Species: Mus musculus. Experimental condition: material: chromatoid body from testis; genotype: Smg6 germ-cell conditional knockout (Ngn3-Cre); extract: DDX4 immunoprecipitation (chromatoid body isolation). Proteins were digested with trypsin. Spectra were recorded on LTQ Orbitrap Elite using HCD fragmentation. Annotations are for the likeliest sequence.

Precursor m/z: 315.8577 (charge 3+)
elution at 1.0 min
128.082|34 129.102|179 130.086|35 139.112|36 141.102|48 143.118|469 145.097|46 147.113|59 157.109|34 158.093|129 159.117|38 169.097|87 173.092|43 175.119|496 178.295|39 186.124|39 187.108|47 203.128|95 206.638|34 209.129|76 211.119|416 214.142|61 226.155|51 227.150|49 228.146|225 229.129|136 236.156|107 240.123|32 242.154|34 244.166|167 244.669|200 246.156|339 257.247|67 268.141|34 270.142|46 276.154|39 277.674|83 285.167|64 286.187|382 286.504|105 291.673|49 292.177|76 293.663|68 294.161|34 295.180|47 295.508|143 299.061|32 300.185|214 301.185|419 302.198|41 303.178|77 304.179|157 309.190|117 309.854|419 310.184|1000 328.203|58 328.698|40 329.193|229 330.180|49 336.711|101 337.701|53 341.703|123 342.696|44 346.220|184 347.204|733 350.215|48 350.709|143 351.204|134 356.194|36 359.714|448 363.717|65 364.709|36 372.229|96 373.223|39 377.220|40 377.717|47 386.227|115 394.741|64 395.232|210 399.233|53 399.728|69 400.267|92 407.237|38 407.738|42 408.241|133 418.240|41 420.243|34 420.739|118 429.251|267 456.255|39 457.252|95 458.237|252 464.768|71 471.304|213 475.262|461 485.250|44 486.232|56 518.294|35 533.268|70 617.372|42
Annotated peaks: 145.097 internal TA-CO, 157.109 y1-H2O, 158.093 y1-NH3, 173.092 internal TA, 175.119 y1, 211.119 b2-NH3, 226.155 internal TK(+14.02)-H2O, 227.150 b4-H2O++, 228.146 b2, 229.129 y2-NH3, 236.156 b4++, 244.166 internal TK(+14.02), 246.156 y2, 291.673 b5-NH3++, 292.177 y7+++, 300.185 b5++, 309.190 y5++, 309.854 precursor-H2O+++, 310.184 precursor-NH3+++, 329.193 b3, 330.180 y3-NH3, 341.703 b6-H2O++, 347.204 y3, 350.709 b6++, 351.204 y6-NH3++, 359.714 y6++, 377.220 b7-H2O++, 377.717 b7-NH3++, 386.227 b7++, 400.267 internal RTK(+14.02), 429.251 y7-NH3++, 457.252 y4-H2O, 458.237 y4-NH3, 471.304 b4, 475.262 y4, 617.372 y5
Best candidate: ARTK(+14.02)QTAR, probable
Modifications: methylation on K4
Chemical formula: C38H72N16O12
Calculated mass: 944.5516 Da
Bonds covered: 7 of 7
Precursor neutral mass: 944.551 Da
Order not shown by the fragments: none